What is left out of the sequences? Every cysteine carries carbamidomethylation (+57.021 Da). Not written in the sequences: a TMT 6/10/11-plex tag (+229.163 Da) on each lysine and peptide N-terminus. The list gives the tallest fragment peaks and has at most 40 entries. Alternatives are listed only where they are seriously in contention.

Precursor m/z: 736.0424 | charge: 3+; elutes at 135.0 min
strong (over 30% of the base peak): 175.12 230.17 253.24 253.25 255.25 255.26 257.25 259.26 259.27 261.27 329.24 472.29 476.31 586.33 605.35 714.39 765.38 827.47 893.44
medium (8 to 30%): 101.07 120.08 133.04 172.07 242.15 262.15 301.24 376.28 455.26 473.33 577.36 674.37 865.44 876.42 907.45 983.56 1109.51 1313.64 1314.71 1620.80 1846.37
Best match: VFECQTDNGVLQNPLSR
How sure: 99%
Mods: only the fixed ones
Calculated mass: 2205.1051 Da
From protein: Obscurin-RhoGEF (MGAL_10B050380, A0A8B6D3Z8)
Taxon: Mytilus galloprovincialis
Neutral mass: 2205.105 Da
Residues the ladder does not order: T6-D7, G9-V10, P14-L15
Annotation: 175.12 y1, 262.15 y2, 472.29 y4, 586.33 y5, 714.39 y6, 827.47 y7, 983.56 y9, 329.24 b1, 476.31 b2, 605.35 b3, 765.38 b4, 893.44 b5, 1109.51 b7, 1620.80 b12, 455.26 y4-NH3, 876.42 b5-NH3, 301.24 a1, 577.36 a3, 865.44 a5, 172.07 internal-NG, 242.15 internal-LQ, 101.07 immonium Q, 120.08 immonium F, 133.04 immonium C(cam), 230.17 intact tag

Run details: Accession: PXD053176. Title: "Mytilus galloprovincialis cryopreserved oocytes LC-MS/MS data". The sample is from Mytilus galloprovincialis. Experimental condition: material: oocytes; multiplexed conditions: seawater control, DMSO 1.5 M, ethylene glycol 1.5 M, each cryoprotectant with flash freezing or monitored slow freezing; fraction: 4. Protein cleavage by trypsin. The data come from LTQ Orbitrap Elite.